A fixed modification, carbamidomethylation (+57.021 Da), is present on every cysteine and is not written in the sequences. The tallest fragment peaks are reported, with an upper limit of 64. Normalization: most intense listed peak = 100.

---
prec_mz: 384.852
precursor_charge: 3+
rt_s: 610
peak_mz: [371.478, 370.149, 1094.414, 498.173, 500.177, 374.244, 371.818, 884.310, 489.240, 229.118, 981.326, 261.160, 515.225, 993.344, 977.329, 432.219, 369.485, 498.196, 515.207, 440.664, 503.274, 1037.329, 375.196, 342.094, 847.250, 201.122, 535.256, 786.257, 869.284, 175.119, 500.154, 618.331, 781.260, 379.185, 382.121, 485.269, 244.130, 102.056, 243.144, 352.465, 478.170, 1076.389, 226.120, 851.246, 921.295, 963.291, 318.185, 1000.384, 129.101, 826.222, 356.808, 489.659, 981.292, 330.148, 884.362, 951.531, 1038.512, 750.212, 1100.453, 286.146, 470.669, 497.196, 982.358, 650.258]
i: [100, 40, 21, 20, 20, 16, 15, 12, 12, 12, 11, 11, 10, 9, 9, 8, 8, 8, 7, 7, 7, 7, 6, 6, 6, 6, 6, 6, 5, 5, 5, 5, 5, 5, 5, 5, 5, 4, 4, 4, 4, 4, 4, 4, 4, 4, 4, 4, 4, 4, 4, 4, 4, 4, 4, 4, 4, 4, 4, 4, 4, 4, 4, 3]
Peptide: NKYEDEINK
Chance of being right: 0.70
Also possible: something unlisted (0.30)
Neutral mass: 1151.534 Da
Interpreted peaks: immonium E = 102.056 | y1-H2O = 129.101 | b2-NH3 = 226.120 | b2 = 243.144 | y2-NH3 = 244.130 | y2 = 261.160 | y3 = 374.244 | prec-NH3³⁺ = 379.185 | y4-H2O = 485.269 | y4 = 503.274 | b4 = 535.256 | y8 = 1038.512

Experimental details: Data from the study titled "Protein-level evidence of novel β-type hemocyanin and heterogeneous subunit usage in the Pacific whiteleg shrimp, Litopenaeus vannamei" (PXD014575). The sample derives from Penaeus vannamei. Sample details: material: hemolymph. The proteins were cleaved with trypsin. Mass spectrometer: TripleTOF 5600.